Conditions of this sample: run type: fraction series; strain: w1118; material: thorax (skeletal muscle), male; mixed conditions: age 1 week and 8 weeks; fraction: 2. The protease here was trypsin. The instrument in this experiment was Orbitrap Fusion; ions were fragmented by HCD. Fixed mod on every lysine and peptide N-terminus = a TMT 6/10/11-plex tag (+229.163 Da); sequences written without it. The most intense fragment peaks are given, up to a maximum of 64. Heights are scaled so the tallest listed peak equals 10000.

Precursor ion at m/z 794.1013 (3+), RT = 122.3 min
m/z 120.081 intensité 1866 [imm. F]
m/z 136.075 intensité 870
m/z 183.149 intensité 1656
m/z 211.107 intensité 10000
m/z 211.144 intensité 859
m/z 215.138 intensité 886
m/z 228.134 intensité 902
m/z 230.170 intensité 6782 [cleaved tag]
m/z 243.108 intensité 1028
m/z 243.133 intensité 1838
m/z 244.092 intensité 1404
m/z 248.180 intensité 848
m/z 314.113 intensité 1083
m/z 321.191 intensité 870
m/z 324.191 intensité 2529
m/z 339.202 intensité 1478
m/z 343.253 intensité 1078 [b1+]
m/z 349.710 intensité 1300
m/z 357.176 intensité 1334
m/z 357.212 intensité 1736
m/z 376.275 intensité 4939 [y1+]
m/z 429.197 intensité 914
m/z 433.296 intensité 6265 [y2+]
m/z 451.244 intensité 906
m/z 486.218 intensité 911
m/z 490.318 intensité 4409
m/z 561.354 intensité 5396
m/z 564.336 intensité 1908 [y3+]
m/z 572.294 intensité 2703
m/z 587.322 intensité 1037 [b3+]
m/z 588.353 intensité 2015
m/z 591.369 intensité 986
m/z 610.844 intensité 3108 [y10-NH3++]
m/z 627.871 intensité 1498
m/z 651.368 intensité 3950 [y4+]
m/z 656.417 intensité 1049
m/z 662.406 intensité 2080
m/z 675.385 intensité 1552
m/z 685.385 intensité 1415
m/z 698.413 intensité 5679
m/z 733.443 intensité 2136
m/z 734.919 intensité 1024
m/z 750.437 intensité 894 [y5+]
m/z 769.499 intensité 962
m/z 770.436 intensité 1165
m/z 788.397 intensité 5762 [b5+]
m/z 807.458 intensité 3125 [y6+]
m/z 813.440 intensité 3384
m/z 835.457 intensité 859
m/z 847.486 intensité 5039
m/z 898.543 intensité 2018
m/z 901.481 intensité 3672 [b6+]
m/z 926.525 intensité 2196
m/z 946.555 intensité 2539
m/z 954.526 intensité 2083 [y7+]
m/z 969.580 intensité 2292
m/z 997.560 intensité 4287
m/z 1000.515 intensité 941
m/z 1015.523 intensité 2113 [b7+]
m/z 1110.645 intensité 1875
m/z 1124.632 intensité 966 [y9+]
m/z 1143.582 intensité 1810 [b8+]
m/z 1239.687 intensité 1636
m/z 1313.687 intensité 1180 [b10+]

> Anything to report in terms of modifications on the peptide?
No, there is none to report.

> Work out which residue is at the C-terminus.
Residue: lysine (K).

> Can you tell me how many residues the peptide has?
Residue count: 18.

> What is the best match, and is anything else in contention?
  IEDSNINQLGIFGVSMGK - firm

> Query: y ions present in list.
y1, y2, y3, y4, y5, y6, y7 and y9.